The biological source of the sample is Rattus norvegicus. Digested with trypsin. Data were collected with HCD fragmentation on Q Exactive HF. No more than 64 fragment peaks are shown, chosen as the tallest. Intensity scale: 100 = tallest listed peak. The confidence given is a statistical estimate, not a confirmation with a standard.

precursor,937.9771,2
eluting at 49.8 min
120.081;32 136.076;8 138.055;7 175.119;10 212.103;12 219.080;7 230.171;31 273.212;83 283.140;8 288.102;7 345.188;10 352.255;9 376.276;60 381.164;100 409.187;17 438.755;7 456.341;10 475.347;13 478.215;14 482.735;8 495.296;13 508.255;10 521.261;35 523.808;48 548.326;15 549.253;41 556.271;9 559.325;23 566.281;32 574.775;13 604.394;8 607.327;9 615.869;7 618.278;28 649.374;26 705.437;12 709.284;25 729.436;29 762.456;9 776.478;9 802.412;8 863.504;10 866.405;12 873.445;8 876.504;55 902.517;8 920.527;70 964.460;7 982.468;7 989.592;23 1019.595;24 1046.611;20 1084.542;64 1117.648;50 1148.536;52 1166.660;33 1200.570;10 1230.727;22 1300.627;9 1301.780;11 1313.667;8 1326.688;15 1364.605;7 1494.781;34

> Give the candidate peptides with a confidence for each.
[TMT6plex]-C[Trioxidation]PAC[Carbamidomethyl]FVGTITGDK[TMT6plex], fairly high, 90%

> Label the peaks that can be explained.
* 381.164 = b1
* 920.527 = y7
* 376.276 = y1
* 549.253 = b3
* 521.261 = a3
* 1494.781 = y12
* 1166.660 = y9
* 120.081 = Imm-F
* 230.171 = intact tag
* 649.374 = y4
* 709.284 = b4
* 1019.595 = y8
* 548.326 = y3
* 1326.688 = y10
* 478.215 = b2
* 863.504 = y6
* 762.456 = y5
* 902.517 = y7-H2O

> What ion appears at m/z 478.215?
m/z 478.215 is assigned as b2, that is, the first 2 residues (CP), charge 1+.

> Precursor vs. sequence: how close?
The m/z calculates to 937.9733, so the error is +4.1 ppm.

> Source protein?
Phosphoribosylformylglycinamidine synthase (Pfas, D4AB17), residues 584 to 596.

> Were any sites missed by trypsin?
Count: 0.